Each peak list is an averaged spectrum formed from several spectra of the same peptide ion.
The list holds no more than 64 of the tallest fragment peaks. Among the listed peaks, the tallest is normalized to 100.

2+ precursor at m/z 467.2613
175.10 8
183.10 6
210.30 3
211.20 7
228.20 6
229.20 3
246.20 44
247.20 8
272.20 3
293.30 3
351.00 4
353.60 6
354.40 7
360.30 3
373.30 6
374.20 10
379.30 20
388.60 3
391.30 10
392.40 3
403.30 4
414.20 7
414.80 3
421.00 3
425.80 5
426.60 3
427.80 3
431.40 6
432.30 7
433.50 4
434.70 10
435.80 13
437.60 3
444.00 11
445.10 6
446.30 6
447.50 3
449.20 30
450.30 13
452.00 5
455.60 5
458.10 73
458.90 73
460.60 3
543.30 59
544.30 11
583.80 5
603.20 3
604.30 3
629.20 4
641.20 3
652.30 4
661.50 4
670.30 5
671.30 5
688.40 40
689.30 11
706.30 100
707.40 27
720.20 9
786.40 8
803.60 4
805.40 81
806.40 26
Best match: KVYPAEAR, probability 0.99
PTMs: none; Chemical formula: C42H68N12O12; Explained intensity: 59%; Source protein: Probable DNA-directed RNA polymerase I subunit RPA2 (rpa2, Q9P7X8); Protein's organism: Schizosaccharomyces pombe; Order not shown by the fragments: P4-E6
Interpreted peaks: 706.30: y6, 805.40: y7, 458.10: parent-H2O(2+), 543.30: y5, 246.20: y2, 688.40: b6, 707.40: y6 iso1, 806.40: y7 iso1, 544.30: y5 iso1, 391.30: b3, 374.20: b3-NH3, 175.10: y1, 211.20: b2-NH3, 373.30: b3-H2O, 671.30: b6-NH3, 670.30: b6-H2O, 392.40: b3 iso1

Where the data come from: The sample comes from Schizosaccharomyces pombe. Dissociation method: CID. The fragment scans are low resolution (about ±0.5 m/z).